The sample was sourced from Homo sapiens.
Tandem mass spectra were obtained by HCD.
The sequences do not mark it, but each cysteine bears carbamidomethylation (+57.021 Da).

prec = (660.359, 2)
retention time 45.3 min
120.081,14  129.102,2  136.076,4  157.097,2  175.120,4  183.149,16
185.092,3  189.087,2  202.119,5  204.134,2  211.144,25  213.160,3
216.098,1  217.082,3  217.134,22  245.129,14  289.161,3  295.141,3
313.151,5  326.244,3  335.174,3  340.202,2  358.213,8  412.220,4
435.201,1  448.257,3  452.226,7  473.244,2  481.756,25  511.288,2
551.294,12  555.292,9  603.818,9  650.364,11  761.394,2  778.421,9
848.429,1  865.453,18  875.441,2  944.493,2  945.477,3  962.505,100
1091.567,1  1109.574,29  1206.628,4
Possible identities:
1. LPFPSQVVYNR (prob. 99%)
Mods: none | Molecular formula: C62H94N16O16 | Bonds covered: 10 of 10 | Order taken from the database: none
What each peak is:
120.081	F immonium
136.076	Y immonium
157.097	int. PS-CO
175.120	y1+
183.149	a2+
185.092	int. PS
211.144	b2+
216.098	int. SQ
217.134	int. PF-CO
245.129	int. PF
289.161	y2+
295.141	int. PSQ-H2O
313.151	int. PSQ
340.202	b3-H2O+
358.213	b3+
412.220	int. PSQV
435.201	y3-NH3+
452.226	y3+
473.244	y8-NH3++
481.756	y8++
511.288	int. PSQVV
551.294	y4+
555.292	y9++
603.818	y10++
650.364	y5+
761.394	y6-NH3+
778.421	y6+
848.429	y7-NH3+
865.453	y7+
944.493	y8-H2O+
945.477	y8-NH3+
962.505	y8+
1091.567	y9-H2O+
1109.574	y9+
1206.628	y10+